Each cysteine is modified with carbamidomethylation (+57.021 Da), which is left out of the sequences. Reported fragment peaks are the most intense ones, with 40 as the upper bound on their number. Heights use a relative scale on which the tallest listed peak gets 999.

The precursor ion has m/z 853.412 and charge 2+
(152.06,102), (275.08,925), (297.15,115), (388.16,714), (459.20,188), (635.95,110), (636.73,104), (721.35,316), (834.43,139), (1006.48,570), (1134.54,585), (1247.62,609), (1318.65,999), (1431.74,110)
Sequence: NCIALQGDITTNETR - 99%
Calculated mass: 1704.8101 Da; Intensity explained: 92%; From protein: Putative rRNA methyltransferase (CELE_H06I04.3, Q9N5N9); Taxon: Caenorhabditis elegans; Precursor neutral mass: 1704.809 Da; Order not fixed by the main ion series: N1-C2, G7-D8, T10-R15
Fragment annotation: b2 275.08; b3 388.16; b4 459.20; y6 721.35; y7 834.43; y9 1006.48; y10 1134.54; y11 1247.62; y12 1318.65; y13 1431.74

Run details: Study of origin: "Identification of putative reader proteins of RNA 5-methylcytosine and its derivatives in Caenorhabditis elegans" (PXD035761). Biological source: Caenorhabditis elegans. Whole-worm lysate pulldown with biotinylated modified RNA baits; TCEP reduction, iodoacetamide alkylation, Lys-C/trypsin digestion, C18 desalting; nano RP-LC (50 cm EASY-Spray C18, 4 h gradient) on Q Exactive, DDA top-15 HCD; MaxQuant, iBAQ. Conditions of this sample: material: whole worm lysate, RNA bait pulldown; time: gravid adult; medium: NGM plates with E. coli HB101. The enzyme used for digestion was trypsin. Acquisition instrument: Q Exactive. Multiply charged fragments may be listed at their singly charged m/z, since the data were charge-deconvoluted.